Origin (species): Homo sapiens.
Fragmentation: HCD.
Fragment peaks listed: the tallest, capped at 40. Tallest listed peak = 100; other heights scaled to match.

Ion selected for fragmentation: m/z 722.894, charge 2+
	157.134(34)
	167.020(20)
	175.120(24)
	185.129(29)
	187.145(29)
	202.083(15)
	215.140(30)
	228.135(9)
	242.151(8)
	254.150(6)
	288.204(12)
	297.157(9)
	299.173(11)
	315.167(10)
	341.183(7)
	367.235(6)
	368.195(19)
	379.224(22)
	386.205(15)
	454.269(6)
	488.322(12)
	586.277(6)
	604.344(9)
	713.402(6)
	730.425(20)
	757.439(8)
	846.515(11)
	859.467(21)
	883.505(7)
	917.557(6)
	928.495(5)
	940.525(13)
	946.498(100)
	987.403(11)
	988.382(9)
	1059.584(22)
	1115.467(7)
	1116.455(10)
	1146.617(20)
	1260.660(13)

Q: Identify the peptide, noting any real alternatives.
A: ALNSLSENQSLLR
Certainty: confident, 99%

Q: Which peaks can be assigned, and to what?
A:
- y1, 175.120
- y2, 288.204
- y4, 488.322
- y6, 730.425
- y7, 859.467
- y8, 946.498
- y9, 1059.584
- y10, 1146.617
- y11, 1260.660
- b2, 185.129
- b3, 299.173
- b4, 386.205
- y6-NH3, 713.402
- y8-H2O, 928.495
- b4-H2O, 368.195
- a2, 157.134
- int. NS, 202.083
- int. LN, 228.135
- int. LNS-H2O, 297.157
- int. LNS, 315.167

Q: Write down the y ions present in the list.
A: y1, y2, y4, y6, y7, y8, y9, y10 and y11.

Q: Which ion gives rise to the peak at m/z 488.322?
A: m/z 488.322 is due to y4, that is, the last 4 residues (SLLR), charge 1+.

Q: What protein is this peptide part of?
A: Sarcoplasmic/endoplasmic reticulum calcium ATPase 1 (ATP2A1, O14983), residues 912 to 924; the same sequence is also encoded elsewhere (other genes: 1).